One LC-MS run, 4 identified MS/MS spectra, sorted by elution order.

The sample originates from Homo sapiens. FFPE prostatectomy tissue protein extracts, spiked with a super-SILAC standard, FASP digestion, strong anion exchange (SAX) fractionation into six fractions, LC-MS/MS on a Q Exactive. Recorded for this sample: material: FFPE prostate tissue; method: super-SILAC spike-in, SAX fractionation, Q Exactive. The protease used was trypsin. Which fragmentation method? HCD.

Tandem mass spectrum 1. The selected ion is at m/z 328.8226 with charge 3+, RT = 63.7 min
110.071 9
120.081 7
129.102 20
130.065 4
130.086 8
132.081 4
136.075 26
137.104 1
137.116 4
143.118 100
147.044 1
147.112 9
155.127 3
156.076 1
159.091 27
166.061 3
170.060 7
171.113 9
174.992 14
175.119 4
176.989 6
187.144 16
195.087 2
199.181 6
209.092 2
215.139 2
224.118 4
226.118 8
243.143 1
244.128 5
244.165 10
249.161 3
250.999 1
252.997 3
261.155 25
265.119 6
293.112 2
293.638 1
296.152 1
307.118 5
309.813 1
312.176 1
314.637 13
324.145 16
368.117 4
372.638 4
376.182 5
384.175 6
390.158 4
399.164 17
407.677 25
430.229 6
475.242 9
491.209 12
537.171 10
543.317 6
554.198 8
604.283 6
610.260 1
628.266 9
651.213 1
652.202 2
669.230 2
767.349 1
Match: GIWHN[+0.9840]DNK, 0.99
Modifications: deamidation on N5
Monoisotopic mass: 983.4461 Da
Mass error: -0.1 ppm
Order not shown by the fragments: none
Assigned peaks:
m/z 110.07: Imm-H
m/z 129.10: y1-H2O
m/z 130.09: y1-NH3
m/z 143.12: a2
m/z 147.11: y1
m/z 159.09: Imm-W
m/z 171.11: b2
m/z 243.14: y2-H2O
m/z 244.13: y2-NH3
m/z 261.16: y2
m/z 296.15: int(WH-CO)
m/z 309.81: y7+++
m/z 314.64: y5++
m/z 324.15: int(WH)
m/z 368.12: int(HN[+0.9840]D)
m/z 376.18: y3
m/z 399.16: y6-NH3++
m/z 407.68: y6++
m/z 491.21: y4
m/z 554.20: int(WHN[+0.9840]D)
m/z 610.26: y5-H2O
m/z 628.27: y5

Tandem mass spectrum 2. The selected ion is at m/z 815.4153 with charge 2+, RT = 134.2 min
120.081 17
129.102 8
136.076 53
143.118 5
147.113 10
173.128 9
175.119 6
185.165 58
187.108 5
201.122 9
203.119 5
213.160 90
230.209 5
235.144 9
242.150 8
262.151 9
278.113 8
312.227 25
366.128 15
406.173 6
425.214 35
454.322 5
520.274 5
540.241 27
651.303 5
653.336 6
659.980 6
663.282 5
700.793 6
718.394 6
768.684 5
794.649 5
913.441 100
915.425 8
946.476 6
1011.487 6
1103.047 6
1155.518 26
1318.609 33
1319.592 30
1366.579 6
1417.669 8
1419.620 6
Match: IVVYNQPYIN[+0.9840]YSR, 0.99
Modifications: deamidation on N10
Monoisotopic mass: 1628.8199 Da
Mass error: -2.3 ppm
Order not shown by the fragments: I1-V2, Y4-Q6, P7-I9
Assigned peaks:
m/z 136.08: Imm-Y
m/z 175.12: y1
m/z 185.17: a2
m/z 213.16: b2
m/z 262.15: y2
m/z 278.11: int(YN)
m/z 312.23: b3
m/z 366.13: int(N[+0.9840]YS)
m/z 406.17: int(YNQ)
m/z 425.21: y3
m/z 540.24: y4
m/z 913.44: y7
m/z 1318.61: y10
m/z 1417.67: y11

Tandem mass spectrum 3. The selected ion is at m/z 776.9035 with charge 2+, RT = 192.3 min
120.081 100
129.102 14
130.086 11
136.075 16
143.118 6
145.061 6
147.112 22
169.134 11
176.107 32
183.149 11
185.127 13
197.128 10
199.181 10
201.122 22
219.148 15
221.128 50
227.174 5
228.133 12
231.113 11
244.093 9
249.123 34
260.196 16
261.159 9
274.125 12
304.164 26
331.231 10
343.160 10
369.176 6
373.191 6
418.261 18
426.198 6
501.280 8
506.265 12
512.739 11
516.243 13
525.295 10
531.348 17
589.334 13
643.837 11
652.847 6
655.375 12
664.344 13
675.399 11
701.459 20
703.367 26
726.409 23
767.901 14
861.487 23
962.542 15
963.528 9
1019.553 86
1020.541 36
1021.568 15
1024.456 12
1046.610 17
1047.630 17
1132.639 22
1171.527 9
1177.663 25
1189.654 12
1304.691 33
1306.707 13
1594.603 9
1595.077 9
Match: FTN[+0.9840]GLGTC[+57.0215]GLLSALK, 0.99
Modifications: deamidation on N3 and carbamidomethylation on C8
Monoisotopic mass: 1551.7967 Da
Mass error: -2.7 ppm
Order not shown by the fragments: G9-L10
Assigned peaks:
m/z 120.08: Imm-F
m/z 129.10: y1-H2O
m/z 130.09: y1-NH3
m/z 147.11: y1
m/z 185.13: int(AL)
m/z 199.18: int(LL-CO)
m/z 201.12: int(LS)
m/z 221.13: a2
m/z 227.17: int(LL)
m/z 228.13: int(GLG)
m/z 231.11: b2-H2O
m/z 249.12: b2
m/z 260.20: y2
m/z 331.23: y3
m/z 343.16: int(N[+0.9840]GLG)
m/z 418.26: y4
m/z 501.28: y10-H2O++
m/z 516.24: b5-H2O
m/z 531.35: y5
m/z 643.84: y13-H2O++
m/z 652.85: y13++
m/z 701.46: y7
m/z 703.37: y14++
m/z 767.90: parent-H2O++
m/z 861.49: y8
m/z 962.54: y9
m/z 1019.55: y10
m/z 1132.64: y11
m/z 1189.65: y12
m/z 1304.69: y13

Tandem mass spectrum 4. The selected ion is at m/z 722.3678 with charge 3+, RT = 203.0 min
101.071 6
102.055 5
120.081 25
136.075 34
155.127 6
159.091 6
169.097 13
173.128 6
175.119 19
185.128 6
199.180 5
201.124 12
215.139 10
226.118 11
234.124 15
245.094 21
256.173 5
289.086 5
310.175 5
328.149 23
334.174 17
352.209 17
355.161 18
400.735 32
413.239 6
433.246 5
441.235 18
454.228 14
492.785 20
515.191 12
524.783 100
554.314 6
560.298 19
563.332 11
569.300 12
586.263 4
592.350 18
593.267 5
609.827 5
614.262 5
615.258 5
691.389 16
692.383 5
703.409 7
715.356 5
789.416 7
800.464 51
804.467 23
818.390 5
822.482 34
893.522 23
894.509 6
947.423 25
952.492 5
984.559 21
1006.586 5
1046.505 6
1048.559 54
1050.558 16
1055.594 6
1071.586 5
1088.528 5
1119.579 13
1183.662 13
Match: LGYVC[+57.0215]PQEVAPM[+15.9949]LQQFIR, 0.99
Modifications: carbamidomethylation on C5 and oxidation on M12
Monoisotopic mass: 2164.0809 Da
Mass error: +0.3 ppm
Order not shown by the fragments: L1-Y3, P6-Q7, P11-M12, Q15-I17
Assigned peaks:
m/z 101.07: Imm-Q
m/z 102.06: Imm-E
m/z 120.08: Imm-F
m/z 136.08: Imm-Y
m/z 169.10: int(AP)
m/z 175.12: y1
m/z 226.12: int(PQ)
m/z 245.09: int(PM[+15.9949])
m/z 334.17: b3
m/z 355.16: int(PQE)
m/z 433.25: b4
m/z 454.23: int(PQEV)
m/z 492.79: y8-CH4SO++
m/z 515.19: int(C[+57.0215]PQE)
m/z 524.78: y8++
m/z 560.30: y9++
m/z 563.33: y4
m/z 593.27: b5
m/z 609.83: y10++
m/z 691.39: y5
m/z 804.47: y6
m/z 818.39: b7
m/z 947.42: b8
m/z 984.56: y8-CH4SO
m/z 1046.51: b9
m/z 1048.56: y8
m/z 1055.59: y9-CH4SO
m/z 1119.58: y9